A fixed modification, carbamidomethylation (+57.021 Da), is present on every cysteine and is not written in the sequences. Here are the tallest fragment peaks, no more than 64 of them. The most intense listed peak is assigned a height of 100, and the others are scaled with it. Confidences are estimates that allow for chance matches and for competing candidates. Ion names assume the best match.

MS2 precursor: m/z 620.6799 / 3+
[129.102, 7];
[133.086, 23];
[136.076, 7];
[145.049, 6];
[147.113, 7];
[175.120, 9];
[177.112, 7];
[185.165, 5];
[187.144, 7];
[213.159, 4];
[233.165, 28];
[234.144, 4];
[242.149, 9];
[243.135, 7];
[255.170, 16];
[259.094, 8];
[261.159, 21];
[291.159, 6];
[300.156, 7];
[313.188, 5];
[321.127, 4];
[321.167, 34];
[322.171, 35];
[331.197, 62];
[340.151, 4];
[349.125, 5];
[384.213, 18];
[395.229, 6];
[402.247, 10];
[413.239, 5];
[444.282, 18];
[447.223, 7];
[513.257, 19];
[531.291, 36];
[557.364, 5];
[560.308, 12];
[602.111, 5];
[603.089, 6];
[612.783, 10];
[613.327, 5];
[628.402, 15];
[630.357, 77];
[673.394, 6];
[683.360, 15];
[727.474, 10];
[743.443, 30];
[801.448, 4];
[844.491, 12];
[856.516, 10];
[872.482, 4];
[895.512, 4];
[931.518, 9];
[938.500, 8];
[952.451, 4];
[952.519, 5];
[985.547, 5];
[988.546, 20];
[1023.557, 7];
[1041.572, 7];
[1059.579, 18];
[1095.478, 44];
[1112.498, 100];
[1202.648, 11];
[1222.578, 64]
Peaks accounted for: 175.120 is y1 +R, 402.247 is y3 +NL, 531.291 is y4 +E, 630.357 is y5 +V, 743.443 is y6 +I, 844.491 is y7 +T, 931.518 is y8 +S, 988.546 is y9 +G, 1059.579 is y10 +A, 261.159 is b2 +LF, 447.223 is b4 +EG, 560.308 is b5 +I, 673.394 is b6 +L, 801.448 is b7 +Q, 872.482 is b8 +A, 613.327 is y5-NH3, 1041.572 is y10-H2O, 233.165 is a2, 300.156 is EGI internal, 313.188 is LQA internal, 413.239 is EGIL internal
Leading candidate: LFEGILQAGSTIVENLR 99%
PTMs: none
Chemical formula: C83H138N22O26
Monoisotopic mass: 1859.0153 Da
Mass error: +1.4 ppm
Neutral mass: 1859.018 Da

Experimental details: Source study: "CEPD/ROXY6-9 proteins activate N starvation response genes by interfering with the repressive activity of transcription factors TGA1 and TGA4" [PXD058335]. The sample originates from Arabidopsis thaliana. enzyme=trypsin. Instrument used: Q Exactive HF. Fragment peaks have been charge-reduced to 1+ wherever their charge could be determined.